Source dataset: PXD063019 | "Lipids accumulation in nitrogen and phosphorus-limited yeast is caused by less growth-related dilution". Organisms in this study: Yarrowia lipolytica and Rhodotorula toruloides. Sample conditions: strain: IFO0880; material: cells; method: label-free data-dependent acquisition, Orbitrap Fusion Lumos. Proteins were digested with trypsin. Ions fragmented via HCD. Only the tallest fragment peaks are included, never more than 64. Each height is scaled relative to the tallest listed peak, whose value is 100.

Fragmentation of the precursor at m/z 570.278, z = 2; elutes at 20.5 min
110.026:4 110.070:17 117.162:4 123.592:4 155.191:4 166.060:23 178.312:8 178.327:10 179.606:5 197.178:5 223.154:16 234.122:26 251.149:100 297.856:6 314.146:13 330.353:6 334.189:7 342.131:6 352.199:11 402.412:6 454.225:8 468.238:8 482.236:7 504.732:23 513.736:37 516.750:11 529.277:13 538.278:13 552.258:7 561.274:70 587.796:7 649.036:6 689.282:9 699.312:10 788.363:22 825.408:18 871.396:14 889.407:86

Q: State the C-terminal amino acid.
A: Alanine (A).

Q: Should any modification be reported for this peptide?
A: Yes, specifically oxidation on M6.

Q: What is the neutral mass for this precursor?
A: Evaluating 2 × (m/z − 1.00728) gives 1138.541 Da.

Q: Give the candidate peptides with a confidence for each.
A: LHTVVM(ox)EHSA
Confidence in the match: 99%

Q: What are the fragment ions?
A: 110.070: imm. H | 223.154: a2 | 251.149: b2 | 314.146: y3 | 334.189: b3-H2O | 352.199: b3 | 482.236: b8(2+) | 504.732: y9-H2O(2+) | 513.736: y9(2+) | 516.750: b9-H2O(2+) | 538.278: prec-CH4SO(2+) | 561.274: prec-H2O(2+) | 689.282: y6 | 788.363: y7 | 825.408: y8-CH4SO | 871.396: y8-H2O | 889.407: y8

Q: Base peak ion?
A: m/z 251.149 corresponds to b2, i.e. the first 2 residues (LH), charge 1+.